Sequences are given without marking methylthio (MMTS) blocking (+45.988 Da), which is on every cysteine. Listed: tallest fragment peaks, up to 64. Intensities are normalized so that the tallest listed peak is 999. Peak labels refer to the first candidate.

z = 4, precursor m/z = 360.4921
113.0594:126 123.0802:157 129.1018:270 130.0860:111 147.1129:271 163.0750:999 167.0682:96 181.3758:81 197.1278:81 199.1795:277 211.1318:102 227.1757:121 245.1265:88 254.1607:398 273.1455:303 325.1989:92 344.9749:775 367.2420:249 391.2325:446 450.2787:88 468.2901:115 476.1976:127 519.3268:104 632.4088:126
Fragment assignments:
y(1)	147.1129
y(3)	391.2325
y(4)	519.3268
y(5)	632.4088
b(2)	254.1607
b(3)	367.2420
b(4)	468.2901
y(1)-H2O	129.1018
y(1)-NH3	130.0860
b(4)-H2O	450.2787
Sequence: RPLTLLLLKPFK
Probability: 99%
Lower-ranked matches: none close
Elemental formula: C71H123N17O14
Explained intensity: 39%
From protein: Endoplasmic reticulum transmembrane protein 3 (YET3, Q07451)
Residues: 32-43
Species: Saccharomyces cerevisiae
Order not shown by the fragments: R1-P2, P10-F11

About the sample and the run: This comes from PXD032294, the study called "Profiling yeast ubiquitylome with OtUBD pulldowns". The sample under study is from Saccharomyces cerevisiae. The sample: material: whole cell lysate, affinity pulldown eluate; medium: YPD; time: mid-exponential phase. Enzymatic digestion was performed using trypsin. Tandem mass spectra were obtained on Q Exactive.